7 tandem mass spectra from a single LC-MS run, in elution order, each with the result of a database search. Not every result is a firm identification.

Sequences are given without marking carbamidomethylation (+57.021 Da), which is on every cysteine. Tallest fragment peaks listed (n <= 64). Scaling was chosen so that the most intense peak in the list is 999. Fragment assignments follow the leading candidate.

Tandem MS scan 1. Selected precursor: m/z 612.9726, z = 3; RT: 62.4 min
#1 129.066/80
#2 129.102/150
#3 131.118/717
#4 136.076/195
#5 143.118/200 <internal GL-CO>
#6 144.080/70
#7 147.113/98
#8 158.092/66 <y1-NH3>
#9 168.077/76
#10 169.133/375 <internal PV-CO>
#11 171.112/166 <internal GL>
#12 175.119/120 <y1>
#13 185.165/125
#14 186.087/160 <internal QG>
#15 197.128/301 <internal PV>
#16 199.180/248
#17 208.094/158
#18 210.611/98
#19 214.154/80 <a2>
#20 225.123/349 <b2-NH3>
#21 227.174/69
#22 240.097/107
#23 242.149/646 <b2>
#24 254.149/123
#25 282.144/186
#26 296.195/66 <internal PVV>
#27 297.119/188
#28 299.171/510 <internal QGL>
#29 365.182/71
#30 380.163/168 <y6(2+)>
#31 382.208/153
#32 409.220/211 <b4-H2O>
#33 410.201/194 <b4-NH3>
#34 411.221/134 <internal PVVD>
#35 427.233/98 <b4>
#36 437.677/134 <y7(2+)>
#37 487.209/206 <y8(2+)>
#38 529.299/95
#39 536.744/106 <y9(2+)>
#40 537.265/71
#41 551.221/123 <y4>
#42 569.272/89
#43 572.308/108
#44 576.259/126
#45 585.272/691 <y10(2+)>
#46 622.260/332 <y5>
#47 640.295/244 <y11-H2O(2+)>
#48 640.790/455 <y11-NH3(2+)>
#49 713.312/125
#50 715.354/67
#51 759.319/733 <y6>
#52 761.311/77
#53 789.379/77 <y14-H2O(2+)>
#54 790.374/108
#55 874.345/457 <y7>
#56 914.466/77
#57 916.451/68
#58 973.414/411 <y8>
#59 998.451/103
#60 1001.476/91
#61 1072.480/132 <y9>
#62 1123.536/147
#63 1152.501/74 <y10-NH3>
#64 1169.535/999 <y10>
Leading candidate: LQQGLQPVVDHATCS[+27.9949]R
Estimated confidence: 0.55
Alternative assignments: LQQGLQPVVDHAT[+27.9949]CSR 0.35
Same sequence; the site is what is uncertain.

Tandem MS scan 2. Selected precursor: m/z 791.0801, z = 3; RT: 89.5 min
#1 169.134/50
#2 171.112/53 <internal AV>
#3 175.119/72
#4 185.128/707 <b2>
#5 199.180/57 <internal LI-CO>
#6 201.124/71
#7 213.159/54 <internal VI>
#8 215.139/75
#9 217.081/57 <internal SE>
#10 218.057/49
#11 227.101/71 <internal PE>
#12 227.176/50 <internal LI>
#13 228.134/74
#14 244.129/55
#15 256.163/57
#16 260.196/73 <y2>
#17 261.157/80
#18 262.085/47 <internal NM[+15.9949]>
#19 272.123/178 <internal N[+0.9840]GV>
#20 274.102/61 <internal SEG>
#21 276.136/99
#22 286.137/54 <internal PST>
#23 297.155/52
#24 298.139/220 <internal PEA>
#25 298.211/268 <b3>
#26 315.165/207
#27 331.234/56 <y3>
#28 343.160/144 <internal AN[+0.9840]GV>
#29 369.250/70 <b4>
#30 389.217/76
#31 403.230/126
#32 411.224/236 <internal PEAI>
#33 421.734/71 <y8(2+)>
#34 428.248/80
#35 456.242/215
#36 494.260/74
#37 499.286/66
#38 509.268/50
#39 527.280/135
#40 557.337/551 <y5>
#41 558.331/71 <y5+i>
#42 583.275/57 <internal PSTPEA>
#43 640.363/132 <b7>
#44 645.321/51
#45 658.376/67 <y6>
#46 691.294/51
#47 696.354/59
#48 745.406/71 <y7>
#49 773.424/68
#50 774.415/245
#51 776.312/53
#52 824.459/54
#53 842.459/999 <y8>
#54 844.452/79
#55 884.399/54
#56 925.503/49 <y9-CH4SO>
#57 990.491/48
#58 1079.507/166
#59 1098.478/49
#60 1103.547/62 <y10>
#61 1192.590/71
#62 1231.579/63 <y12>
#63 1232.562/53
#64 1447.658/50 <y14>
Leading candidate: ALIAN[+0.9840]GVIAVSEGANM[+15.9949]PSTPEAIK picked at isotope +1
Estimated confidence: 0.90

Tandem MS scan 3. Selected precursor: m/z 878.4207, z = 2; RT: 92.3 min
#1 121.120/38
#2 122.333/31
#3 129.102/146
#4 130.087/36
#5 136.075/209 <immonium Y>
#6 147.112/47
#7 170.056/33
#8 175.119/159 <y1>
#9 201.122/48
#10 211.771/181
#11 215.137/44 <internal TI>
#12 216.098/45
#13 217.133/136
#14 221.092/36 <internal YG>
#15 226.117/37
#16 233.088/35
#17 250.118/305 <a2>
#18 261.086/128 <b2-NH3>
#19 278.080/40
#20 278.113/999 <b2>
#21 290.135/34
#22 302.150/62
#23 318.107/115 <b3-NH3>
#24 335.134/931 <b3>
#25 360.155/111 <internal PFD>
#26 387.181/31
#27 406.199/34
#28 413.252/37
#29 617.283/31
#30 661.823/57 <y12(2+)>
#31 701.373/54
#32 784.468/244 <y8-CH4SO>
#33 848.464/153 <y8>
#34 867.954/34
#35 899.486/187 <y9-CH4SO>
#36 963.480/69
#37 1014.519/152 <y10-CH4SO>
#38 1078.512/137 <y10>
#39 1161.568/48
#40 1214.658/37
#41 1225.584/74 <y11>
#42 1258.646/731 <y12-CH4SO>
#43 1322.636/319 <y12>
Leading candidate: NYGVPFDN[+0.9840]GATIM[+15.9949]AIR
Estimated confidence: 0.99

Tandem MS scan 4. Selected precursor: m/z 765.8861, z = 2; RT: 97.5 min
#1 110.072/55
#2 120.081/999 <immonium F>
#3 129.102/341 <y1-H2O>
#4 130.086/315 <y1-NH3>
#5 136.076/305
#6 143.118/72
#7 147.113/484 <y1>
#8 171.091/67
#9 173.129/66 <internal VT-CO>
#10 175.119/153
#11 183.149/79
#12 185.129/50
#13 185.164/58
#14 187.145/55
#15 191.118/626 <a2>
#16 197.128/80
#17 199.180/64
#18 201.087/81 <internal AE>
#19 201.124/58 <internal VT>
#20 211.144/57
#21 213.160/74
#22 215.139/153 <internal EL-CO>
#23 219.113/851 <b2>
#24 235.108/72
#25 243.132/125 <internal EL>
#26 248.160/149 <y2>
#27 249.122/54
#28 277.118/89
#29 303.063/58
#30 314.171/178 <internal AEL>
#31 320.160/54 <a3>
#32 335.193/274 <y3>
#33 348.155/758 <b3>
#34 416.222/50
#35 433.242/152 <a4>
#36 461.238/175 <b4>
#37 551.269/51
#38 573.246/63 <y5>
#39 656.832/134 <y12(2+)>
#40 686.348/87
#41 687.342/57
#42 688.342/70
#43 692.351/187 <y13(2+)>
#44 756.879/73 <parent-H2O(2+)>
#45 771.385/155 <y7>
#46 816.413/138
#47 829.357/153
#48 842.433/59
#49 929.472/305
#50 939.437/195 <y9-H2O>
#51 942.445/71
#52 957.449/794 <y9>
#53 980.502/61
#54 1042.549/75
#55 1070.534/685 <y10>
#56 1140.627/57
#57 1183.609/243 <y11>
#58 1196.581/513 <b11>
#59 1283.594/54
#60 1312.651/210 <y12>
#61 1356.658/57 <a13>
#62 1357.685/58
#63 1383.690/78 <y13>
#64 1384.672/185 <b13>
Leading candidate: FAELLGEVVTDSTK with a sodium ion in place of a proton (+21.982 Da) (unlocalised)
Estimated confidence: 0.90

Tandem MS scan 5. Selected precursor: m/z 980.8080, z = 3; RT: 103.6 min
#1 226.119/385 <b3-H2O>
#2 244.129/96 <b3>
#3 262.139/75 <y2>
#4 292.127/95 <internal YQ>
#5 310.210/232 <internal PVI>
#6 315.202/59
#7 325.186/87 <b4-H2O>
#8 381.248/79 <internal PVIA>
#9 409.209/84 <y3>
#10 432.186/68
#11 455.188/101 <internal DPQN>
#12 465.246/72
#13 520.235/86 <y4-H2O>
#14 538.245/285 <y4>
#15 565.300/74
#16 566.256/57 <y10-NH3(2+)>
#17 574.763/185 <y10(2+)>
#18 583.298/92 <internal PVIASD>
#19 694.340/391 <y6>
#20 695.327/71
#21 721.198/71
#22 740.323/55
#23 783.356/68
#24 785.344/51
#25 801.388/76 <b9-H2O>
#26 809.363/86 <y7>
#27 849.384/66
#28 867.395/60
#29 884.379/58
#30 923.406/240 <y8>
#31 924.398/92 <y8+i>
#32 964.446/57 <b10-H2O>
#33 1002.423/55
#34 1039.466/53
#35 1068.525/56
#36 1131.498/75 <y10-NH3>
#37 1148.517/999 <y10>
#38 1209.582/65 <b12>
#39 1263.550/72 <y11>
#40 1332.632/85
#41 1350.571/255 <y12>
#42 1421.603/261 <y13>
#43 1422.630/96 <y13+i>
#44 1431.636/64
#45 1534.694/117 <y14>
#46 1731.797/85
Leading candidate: AATVSANGFYQVPVIASDPQNDGVEFDK picked at isotope +1
Estimated confidence: 0.90

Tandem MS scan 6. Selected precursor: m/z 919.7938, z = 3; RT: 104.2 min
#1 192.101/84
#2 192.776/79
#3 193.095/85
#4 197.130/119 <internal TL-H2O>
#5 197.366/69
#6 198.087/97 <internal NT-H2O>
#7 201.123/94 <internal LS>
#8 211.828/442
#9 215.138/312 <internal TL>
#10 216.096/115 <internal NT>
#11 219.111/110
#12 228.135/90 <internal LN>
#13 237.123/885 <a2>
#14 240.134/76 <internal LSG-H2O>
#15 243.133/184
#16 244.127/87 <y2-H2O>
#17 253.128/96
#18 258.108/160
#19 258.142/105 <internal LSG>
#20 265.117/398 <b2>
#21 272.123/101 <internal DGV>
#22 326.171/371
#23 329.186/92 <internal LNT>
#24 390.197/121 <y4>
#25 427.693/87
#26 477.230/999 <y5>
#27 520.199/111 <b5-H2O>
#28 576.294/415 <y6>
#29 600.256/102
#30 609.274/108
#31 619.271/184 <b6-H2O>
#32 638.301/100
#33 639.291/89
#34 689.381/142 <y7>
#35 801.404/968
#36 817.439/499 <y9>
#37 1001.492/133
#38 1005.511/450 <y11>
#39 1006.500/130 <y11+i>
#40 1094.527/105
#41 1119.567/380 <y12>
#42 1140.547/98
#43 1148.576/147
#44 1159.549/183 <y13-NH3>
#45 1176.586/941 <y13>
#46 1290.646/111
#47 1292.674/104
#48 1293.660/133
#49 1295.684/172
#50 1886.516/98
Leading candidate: TYTDGVSTLSGGLNTLGNSTGALVSGADK picked at isotope +1
Estimated confidence: 0.90

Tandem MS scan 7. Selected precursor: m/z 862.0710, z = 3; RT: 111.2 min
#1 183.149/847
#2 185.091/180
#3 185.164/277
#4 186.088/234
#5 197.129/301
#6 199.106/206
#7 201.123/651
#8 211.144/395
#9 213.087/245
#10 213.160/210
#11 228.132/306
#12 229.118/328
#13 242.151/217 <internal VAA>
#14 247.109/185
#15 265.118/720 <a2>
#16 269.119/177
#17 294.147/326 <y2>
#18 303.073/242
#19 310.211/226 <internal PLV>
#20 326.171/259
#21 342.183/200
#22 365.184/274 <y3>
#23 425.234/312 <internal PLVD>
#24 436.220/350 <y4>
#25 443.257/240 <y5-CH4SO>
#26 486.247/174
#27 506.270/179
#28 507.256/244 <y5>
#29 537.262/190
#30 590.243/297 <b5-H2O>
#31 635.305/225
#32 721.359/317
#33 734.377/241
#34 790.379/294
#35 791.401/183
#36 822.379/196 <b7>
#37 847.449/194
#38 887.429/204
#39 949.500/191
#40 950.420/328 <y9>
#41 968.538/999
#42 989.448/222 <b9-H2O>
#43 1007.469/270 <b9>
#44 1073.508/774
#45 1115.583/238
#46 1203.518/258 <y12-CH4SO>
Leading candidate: EYSLDLTGQPLVDAMDDNVAAAM[+15.9949]K picked at isotope +1
Estimated confidence: 0.90

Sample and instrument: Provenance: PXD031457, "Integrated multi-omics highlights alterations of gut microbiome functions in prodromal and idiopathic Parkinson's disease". Multi-omics study (metagenomics, metatranscriptomics, metabolomics and metaproteomics) of fecal microbiomes from people with Parkinson's disease, people with idiopathic REM sleep behaviour disorder (a prodrome of Parkinson's disease) and healthy controls. These runs are label-free metaproteomics of stool samples, aimed at functional differences of the gut microbiome between the groups. Experimental condition: organism: human gut metagenome; material: feces. The proteins had been digested by trypsin. Recorded on Q Exactive HF.